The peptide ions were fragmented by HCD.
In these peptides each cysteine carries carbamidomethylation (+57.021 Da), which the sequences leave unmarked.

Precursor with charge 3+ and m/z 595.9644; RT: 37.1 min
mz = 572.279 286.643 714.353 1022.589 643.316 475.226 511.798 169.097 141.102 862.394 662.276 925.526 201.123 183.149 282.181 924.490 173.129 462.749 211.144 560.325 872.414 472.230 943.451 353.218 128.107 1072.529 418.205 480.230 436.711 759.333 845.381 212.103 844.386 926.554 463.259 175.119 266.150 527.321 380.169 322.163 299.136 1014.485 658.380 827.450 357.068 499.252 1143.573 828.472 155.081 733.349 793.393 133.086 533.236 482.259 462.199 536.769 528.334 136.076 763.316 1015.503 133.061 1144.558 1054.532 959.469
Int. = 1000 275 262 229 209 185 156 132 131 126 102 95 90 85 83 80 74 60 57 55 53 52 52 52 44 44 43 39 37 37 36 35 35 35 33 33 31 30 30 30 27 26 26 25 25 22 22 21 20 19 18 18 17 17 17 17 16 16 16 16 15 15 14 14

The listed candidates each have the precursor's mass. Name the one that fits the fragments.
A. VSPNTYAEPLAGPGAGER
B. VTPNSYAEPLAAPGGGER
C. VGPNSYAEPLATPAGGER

B fits best.

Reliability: 0.99
Fragment ions: y1+ (175.119), y4+ (418.205), y5+ (475.226), y6+ (572.279), y6++ (286.643), y7+ (643.316), y7++ (322.163), y8+ (714.353), y10+ (924.490), y10++ (462.749), b2+ (201.123), b5+ (499.252), b7+ (733.349), b8+ (862.394), b10+ (1072.529), b11+ (1143.573), b8-H2O+ (844.386), a2+ (173.129), AP-CO internal (141.102), PG internal (155.081), AP internal (169.097), PL-CO internal (183.149), PL internal (211.144), PN internal (212.103), PLA internal (282.181), PNS internal (299.136), PLAA internal (353.218), PNSY internal (462.199), PNSYA internal (533.236), PNSYAE internal (662.276), immonium Y (136.076)